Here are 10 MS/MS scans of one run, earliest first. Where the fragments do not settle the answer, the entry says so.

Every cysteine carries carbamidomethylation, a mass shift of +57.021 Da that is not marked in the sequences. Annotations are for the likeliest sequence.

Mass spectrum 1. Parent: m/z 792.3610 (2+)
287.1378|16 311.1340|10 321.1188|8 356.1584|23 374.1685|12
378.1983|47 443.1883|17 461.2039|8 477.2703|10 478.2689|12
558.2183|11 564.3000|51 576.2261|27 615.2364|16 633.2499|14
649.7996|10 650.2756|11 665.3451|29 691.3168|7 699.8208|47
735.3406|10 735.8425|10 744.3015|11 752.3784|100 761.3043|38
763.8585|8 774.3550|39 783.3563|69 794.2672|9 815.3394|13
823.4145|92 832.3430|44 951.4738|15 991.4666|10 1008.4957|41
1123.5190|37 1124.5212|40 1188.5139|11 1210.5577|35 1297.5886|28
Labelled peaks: no ion series assigned
Candidate: no reliable match

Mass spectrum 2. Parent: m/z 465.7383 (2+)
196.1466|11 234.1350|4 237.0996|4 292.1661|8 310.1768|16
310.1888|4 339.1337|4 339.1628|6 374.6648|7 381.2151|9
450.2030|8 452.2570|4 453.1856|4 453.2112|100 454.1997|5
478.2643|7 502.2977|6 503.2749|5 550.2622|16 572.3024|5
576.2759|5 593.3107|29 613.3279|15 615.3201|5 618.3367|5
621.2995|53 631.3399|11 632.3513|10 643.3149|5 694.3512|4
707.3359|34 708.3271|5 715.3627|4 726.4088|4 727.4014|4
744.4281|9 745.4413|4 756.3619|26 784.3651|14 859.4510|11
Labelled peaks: no ion series assigned
Candidate: unknown

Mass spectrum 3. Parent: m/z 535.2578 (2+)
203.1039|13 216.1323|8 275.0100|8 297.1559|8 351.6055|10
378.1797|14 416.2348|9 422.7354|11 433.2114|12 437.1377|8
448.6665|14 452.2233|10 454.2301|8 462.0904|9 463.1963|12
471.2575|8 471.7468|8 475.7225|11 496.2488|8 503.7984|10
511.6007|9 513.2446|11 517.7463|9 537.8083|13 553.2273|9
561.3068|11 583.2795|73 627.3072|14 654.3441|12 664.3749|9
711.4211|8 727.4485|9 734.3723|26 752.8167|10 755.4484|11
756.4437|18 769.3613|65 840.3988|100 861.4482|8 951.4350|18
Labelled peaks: [(496.2488, "y4"), (583.2795, "y5 +S"), (769.3613, "y6 +W"), (840.3988, "y7 +A"), (378.1797, "y3-NH3"), (951.4350, "y8-NH3"), (475.7225, "y8-H2O²⁺")]
Candidate: TQAWSTYGR 0.90
Monoisotopic mass: 1068.4989 Da | Residues whose order the peaks leave open: T1-Q2, T6-R9

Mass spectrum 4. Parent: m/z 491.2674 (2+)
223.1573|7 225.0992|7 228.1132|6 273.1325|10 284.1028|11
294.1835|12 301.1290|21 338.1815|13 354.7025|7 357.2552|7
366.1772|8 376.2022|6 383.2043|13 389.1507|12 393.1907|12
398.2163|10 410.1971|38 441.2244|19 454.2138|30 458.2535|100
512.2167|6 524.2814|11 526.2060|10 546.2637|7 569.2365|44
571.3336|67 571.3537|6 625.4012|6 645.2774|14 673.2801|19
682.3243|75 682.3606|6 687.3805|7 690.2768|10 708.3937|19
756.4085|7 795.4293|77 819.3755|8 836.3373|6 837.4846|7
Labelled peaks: [(458.2535, "y3 +PWR"), (571.3336, "y4 +L"), (708.3937, "y5 +H"), (354.7025, "y5²⁺"), (795.4293, "y6 +S"), (398.2163, "y6²⁺"), (524.2814, "b5"), (441.2244, "y3-NH3"), (393.1907, "b4-H2O"), (225.0992, "internal SH"), (338.1815, "internal SHL")]
Candidate: SVSHLPWR 0.80 / another sequence or form 0.20

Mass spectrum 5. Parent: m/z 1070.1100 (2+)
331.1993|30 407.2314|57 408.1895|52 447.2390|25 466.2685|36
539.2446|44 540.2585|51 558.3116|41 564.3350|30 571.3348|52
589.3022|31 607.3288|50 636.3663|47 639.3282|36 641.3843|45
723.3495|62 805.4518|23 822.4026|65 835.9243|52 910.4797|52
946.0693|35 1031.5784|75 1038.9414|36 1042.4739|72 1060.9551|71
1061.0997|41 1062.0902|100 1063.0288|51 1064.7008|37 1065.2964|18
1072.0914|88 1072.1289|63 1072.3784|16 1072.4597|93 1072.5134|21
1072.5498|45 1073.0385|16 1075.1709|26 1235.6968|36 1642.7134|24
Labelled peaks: no ion series assigned
Candidate: none found

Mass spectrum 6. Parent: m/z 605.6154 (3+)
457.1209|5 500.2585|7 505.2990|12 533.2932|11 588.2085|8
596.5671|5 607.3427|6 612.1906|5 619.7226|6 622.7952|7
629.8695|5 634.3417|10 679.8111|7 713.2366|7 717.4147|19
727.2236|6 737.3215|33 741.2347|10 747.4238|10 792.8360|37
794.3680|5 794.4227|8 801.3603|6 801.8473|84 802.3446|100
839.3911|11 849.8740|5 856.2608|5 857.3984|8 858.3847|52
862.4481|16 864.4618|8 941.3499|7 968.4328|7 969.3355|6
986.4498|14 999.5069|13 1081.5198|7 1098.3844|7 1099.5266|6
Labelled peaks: no ion series assigned
Candidate: none found

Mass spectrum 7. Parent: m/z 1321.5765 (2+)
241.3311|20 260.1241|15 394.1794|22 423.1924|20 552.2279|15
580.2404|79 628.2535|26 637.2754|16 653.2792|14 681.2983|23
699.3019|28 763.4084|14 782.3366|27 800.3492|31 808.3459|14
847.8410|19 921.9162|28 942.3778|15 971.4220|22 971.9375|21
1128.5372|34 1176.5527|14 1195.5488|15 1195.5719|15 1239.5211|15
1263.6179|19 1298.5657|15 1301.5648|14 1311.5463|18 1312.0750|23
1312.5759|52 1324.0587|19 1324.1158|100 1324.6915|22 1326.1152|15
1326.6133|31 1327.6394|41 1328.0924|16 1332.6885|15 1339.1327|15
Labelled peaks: no ion series assigned
Candidate: no peptide assigned

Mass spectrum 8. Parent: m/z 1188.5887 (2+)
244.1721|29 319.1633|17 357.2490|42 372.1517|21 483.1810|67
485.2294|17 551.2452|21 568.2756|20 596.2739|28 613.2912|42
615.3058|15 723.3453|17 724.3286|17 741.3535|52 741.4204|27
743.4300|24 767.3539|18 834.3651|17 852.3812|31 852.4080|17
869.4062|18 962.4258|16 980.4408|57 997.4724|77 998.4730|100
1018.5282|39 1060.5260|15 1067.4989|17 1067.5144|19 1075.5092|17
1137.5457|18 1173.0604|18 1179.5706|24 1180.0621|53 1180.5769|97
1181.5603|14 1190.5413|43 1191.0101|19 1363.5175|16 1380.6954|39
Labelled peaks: no ion series assigned
Candidate: unknown

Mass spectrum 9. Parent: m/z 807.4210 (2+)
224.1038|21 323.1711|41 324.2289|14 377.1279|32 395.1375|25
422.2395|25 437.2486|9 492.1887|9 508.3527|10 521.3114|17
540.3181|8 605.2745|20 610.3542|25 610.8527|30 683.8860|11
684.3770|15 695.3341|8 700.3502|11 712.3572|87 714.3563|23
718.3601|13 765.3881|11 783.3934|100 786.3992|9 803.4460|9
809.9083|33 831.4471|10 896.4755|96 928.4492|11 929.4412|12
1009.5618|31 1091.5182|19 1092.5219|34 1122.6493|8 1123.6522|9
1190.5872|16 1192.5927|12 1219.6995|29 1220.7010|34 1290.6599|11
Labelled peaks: [(712.3572, "y6"), (783.3934, "y7 +A"), (683.8860, "y12²⁺"), (684.3770, "b6"), (831.4471, "b7 +F"), (695.3341, "y6-NH3"), (765.3881, "y7-H2O"), (803.4460, "a7"), (324.2289, "internal IPL")]
Candidate: CSIPLLFAPTAMHR 0.85 / another sequence or form 0.15
Monoisotopic mass: 1612.8218 Da | From protein: (S)-2-hydroxy-acid oxidase (EDS130_LOCUS22617, A0A814SS00) | Residues whose order the peaks leave open: C1-S2, I3-L6, P9-R14

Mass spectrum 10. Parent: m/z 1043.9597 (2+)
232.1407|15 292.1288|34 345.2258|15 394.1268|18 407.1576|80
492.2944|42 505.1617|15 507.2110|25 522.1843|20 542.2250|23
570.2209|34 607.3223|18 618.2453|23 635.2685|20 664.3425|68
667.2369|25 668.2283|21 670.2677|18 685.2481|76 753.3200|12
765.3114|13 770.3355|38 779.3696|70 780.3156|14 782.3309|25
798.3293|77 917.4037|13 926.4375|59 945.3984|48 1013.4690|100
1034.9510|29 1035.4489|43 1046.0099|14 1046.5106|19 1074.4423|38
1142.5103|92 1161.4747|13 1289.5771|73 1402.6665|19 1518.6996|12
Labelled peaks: no ion series assigned
Candidate: unknown

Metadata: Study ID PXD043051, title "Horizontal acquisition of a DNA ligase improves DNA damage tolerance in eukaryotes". The specimen is from Adineta vaga. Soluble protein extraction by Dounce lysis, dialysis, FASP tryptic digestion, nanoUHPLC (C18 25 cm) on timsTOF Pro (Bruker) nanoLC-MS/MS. Recorded for this sample: material: whole animal soluble protein extract. Digestion enzyme: trypsin. The measurements were made on timsTOF Pro.